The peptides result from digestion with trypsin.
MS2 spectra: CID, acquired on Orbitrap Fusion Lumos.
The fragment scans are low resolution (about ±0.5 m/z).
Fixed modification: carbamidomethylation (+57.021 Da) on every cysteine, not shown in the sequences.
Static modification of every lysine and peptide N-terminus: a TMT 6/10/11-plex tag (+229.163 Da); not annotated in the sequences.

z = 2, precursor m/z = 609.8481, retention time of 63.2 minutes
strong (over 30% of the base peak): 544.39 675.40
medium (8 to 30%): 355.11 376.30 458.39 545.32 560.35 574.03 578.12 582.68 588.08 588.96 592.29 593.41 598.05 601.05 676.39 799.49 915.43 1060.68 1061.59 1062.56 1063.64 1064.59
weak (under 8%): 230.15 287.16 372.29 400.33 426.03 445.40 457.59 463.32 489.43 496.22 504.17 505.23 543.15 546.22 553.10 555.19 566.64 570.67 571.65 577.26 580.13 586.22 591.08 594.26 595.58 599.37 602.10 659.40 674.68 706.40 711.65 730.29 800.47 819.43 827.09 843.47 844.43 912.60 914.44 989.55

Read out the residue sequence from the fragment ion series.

Neutral mass 1217.682 Da (precursor m/z 609.8481, 2+).

y series, read from the C-terminus, starting from water plus a proton (19.018):
y1 376.30: +357.28 = K(+229.16)
y3 544.39: +168.09 = a gap that may be A + P (this step gives no order)
y4 659.40: +115.01 = D
y5 819.43: +160.03 = C(+57.02)
Between the last y ion and the whole peptide (MH+): 399.26 = a gap that may be A + V, or G + L/I, after taking off the terminal +229.16 (this step gives no order)

From a start of one proton (1.007), the b ions read from the N-terminal end:
b1 287.16: +286.15 = G with the terminal +229.16
b2 400.33: +113.17 = L/I
b3 560.35: +160.02 = C(+57.02)
b4 675.40: +115.05 = D
b6 843.47: +168.07 = a gap that may be A + P (this step gives no order)
Going from the last b ion to the whole peptide (MH+ minus water): 357.21 = K(+229.16)

Together the steps give GLCD[gap 168.07]K, with each open stretch written as its mass. L = Leu or Ile.

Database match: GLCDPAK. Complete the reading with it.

- PA: calculated 168.090, observed 168.07
The whole peptide comes to 1217.684 Da, against 1217.682 measured.

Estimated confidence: 95%
Annotation: 376.30 y1, 544.39 y3, 659.40 y4, 819.43 y5, 287.16 b1, 400.33 b2, 560.35 b3, 675.40 b4, 843.47 b6, 914.44 y6-H2O, 915.43 y6-NH3, 372.29 a2, 601.05 parent-H2O(2+), 545.32 y3 iso1, 676.39 b4 iso1